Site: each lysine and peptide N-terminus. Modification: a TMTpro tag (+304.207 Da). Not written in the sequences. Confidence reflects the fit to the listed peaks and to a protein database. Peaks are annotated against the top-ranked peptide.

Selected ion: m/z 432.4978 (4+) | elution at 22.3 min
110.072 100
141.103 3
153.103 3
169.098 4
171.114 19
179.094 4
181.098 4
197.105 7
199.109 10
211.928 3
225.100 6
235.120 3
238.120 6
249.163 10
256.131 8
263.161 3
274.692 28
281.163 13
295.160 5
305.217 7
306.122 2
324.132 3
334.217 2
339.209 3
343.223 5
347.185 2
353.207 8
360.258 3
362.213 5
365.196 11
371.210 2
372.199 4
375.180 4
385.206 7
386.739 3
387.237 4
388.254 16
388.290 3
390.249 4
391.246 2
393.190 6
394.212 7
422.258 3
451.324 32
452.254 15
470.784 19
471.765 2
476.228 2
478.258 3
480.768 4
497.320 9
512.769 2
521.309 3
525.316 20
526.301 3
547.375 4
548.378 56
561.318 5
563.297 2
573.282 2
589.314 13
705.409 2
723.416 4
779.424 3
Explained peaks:
451.324	y1
548.378	y2
274.692	y2++
343.223	y3++
386.739	y4++
422.258	y5++
470.784	y6++
521.309	y7++
452.254	b1
589.314	b2
295.160	b2++
394.212	b4++
478.258	b6++
525.316	b2-CH4SO
723.416	b4-CH4SO
385.206	b4-H2O++
512.769	b7-H2O++
561.318	a2
141.103	internal PA-CO
169.098	internal PA
171.114	internal PT-CO
181.098	internal PT-H2O
197.105	internal SH-CO
199.109	internal PT
225.100	internal SH
235.120	internal HP
238.120	internal PAS-H2O
256.131	internal PAS
393.190	internal PASH
110.072	immonium H
305.217	cleaved tag
ID: M(+15.99)HPTPASHPK
Confidence: secure, 99%
Elemental formula: C64[13C]14H125N17[15N]4O20S | Error: +8.1 ppm | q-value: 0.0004 | Protein: Synergin gamma (Synrg, Q5SV85) | Protein positions: 183-192 | Species: Mus musculus

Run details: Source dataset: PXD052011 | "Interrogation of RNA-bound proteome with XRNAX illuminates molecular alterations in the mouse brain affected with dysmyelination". The sample was prepared from Mus musculus. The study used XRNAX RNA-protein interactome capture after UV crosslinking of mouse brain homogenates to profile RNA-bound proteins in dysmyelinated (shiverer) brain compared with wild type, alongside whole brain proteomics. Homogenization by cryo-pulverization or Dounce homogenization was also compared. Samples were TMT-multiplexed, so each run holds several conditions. Recorded for this sample: material: whole brain. Digest: trypsin. Setup: Q Exactive HF-X, HCD.